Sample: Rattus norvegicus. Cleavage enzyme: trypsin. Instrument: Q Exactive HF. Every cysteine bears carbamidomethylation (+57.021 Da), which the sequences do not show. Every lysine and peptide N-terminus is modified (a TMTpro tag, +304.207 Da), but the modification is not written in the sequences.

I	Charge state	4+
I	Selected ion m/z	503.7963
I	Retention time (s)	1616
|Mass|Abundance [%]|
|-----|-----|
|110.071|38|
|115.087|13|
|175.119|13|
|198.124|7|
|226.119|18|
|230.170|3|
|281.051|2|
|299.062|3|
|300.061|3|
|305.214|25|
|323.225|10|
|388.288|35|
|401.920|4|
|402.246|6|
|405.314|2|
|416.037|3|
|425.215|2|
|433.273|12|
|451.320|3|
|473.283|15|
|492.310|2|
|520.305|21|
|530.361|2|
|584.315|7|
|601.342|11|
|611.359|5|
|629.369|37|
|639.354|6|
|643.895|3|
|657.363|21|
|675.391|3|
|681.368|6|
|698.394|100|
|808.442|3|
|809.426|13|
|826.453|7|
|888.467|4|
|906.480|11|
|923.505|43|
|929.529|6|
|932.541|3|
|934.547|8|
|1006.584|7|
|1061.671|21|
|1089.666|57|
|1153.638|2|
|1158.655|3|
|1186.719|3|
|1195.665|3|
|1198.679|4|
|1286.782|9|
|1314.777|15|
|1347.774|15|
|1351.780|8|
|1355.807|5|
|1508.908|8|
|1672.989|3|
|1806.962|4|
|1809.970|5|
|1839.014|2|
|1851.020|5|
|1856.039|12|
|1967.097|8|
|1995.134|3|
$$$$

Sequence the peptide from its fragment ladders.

The precursor is at m/z 503.7963, its charge is 4+, and its neutral mass is 2011.156 Da.

y ladder, read from the C-terminal end, beginning with water plus a proton (19.018):
y1 175.119: +156.101 = R
y(n) 402.246: +227.127 = a gap (could be A + R, or L/I + N, or Q + V, in either order)
y(n) 473.283: +71.037 = A
y(n) 601.342: +128.059 = Q
y(n) 698.394: +97.052 = P
y(n) 826.453: +128.059 = Q
y(n) 923.505: +97.052 = P
y(n) 1355.807: +432.302 = K(+304.21)
MH+ exceeds the last y ion by 656.36, corresponding to a stretch that the mass alone does not identify

Series: b; read from: N-terminus; start: a proton (1.007):
b1 433.273: +432.266 = Q with the terminal +304.21
b2 520.305: +87.032 = S
b3 657.363: +137.058 = H
b4 1089.666: +432.303 = K(+304.21)
b5 1186.719: +97.053 = P
b6 1314.777: +128.058 = Q

Partial sequence: QSHKPQPQA<gap 227.127>R.

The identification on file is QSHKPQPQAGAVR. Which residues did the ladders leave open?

227.127: GAV, 227.127 by calculation
Calculated mass 2011.157 Da; observed 2011.156 Da.

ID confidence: confident, 99%
Peak labels:
698.394 y7+
1089.666 b4+
923.505 y9+
110.071 imm(H)
629.369 a3+
305.214 intact tag
657.363 b3+
1061.671 a4+
520.305 b2+
226.119 internal PQ
1314.777 b6+
473.283 y5+
809.426 y8-NH3+
175.119 y1+
433.273 b1+
906.480 y9-NH3+
601.342 y6+
1286.782 a6+
826.453 y8+
1006.584 parent++
198.124 internal PQ-CO
584.315 y6-NH3+
681.368 y7-NH3+
402.246 y4+
639.354 b3-H2O+
1355.807 y10+
1186.719 b5+
530.361 internal KP
492.310 a2+
425.215 internal QPQA